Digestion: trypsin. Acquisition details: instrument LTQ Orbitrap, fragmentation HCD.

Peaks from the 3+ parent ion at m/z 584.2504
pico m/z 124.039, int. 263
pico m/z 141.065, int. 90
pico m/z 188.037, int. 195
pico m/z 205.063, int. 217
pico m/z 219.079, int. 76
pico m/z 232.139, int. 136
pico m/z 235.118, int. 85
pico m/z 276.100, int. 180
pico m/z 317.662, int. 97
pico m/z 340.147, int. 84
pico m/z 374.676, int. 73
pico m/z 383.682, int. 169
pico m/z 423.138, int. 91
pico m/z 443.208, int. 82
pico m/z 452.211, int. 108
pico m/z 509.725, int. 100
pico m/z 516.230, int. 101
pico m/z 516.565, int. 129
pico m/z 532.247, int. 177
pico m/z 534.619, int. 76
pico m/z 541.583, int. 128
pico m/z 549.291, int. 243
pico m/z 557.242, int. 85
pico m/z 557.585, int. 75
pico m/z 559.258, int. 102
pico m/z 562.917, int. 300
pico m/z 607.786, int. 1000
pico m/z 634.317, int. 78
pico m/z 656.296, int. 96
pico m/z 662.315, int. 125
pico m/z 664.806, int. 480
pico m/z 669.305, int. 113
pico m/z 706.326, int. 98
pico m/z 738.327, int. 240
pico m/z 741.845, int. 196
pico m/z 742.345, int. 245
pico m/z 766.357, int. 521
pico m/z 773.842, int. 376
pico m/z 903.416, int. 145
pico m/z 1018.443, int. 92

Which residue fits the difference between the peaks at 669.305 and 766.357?
The two peaks differ by 97.052; this matches proline (P), residue mass 97.053.

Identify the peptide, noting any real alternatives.
#1 GM[+15.9949]AM[+15.9949]NPVDHPHGGGEGR, 0.99

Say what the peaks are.
141.065: b2-CH4SO
205.063: b2
219.079: int. M[+15.9949]A
232.139: y2
235.118: int. HP
276.100: b3
374.676: y8-H2O++
383.682: y8++
423.138: b4
443.208: y9-H2O++
452.211: y9++
509.725: y10++
516.230: y15+++
516.565: y15+++ iso1
532.247: y6
559.258: y11++
562.917: precursor-CH4SO+++
607.786: y12++
656.296: y13-NH3++
664.806: y13++
669.305: y7
706.326: y14-CH4SO++
738.327: y14++
741.845: y15-CH4SO++
742.345: y15-CH4SO++ iso1
766.357: y8
773.842: y15++
903.416: y9
1018.443: y10